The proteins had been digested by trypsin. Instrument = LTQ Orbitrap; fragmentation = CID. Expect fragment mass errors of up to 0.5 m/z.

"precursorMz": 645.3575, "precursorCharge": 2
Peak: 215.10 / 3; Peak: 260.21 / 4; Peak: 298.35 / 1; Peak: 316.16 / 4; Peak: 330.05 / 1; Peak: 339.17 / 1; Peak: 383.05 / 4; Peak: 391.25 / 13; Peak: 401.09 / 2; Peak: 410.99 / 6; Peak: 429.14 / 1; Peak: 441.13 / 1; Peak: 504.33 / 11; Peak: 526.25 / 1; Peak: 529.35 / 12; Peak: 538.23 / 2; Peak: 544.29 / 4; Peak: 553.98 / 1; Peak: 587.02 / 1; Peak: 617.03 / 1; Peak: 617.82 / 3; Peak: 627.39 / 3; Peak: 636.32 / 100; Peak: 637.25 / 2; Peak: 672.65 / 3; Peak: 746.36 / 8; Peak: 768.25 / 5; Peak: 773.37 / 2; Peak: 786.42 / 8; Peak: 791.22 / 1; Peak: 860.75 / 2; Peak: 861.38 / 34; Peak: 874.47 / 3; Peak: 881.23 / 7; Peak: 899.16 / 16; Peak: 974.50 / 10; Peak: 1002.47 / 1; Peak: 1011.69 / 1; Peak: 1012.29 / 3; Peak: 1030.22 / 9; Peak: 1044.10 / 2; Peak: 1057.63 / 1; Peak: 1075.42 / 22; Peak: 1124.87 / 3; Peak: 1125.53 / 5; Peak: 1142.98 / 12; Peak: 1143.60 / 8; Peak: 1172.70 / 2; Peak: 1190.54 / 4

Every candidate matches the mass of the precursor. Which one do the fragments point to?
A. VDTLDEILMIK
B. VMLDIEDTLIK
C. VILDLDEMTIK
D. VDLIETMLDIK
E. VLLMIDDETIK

Answer: A
Matched b and y ions by option: 18 for A, 4 for B, 6 for C, 8 for D and 4 for E.

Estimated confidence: near certain, 99%
Identified fragments:
  215.10 b2
  260.21 y2
  316.16 b3
  391.25 y3
  504.33 y4
  529.35 y9-H2O 2+
  538.23 y9 2+
  544.29 b5
  636.32 prec-H2O 2+
  746.36 y6
  768.25 b7-H2O
  786.42 b7
  861.38 y7
  974.50 y8
  1030.22 b9
  1075.42 y9
  1125.53 b10-H2O
  1143.60 b10
  1190.54 y10